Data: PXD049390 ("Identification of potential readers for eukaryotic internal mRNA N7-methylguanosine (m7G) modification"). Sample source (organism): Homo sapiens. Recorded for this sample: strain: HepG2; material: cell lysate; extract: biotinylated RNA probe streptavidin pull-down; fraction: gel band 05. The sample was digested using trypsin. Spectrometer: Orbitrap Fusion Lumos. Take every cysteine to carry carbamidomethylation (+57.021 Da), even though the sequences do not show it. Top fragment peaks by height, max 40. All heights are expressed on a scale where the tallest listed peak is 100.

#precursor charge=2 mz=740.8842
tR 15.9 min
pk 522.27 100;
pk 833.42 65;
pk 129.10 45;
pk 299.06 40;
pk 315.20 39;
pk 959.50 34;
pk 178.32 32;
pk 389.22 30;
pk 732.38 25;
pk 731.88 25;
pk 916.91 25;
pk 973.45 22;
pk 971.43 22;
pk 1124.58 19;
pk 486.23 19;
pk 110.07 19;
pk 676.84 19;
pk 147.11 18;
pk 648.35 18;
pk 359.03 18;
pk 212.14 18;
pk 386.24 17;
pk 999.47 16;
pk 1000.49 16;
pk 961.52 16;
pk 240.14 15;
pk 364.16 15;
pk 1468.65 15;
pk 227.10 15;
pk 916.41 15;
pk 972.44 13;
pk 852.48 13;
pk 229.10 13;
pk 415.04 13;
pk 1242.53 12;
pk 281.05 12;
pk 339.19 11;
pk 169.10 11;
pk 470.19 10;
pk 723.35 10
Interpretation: KPMYKPVDPYSR, 0.90
Mods: none
Formula: C68H105N17O18S
Calculated mass: 1479.7544 Da
Precursor mass error: -0.4 ppm
Intensity explained: 40%
Bonds covered: 5 of 11
Species: Homo sapiens
Measured neutral mass: 1479.754 Da
Order not shown by the fragments: P2-M3, P6-D8, P9-R12
Fragment matches:
* 522.27 = y(4)
* 833.42 = y(7) +PVD
* 961.52 = y(8) +K
* 1124.58 = y(9) +Y
* 676.84 = y(11)++ +PM
* 648.35 = b(5)
* 959.50 = b(8) +PVD
* 339.19 = b(3)-H2O
* 731.88 = precursor-H2O++
* 732.38 = precursor-NH3++
* 389.22 = int(YKP)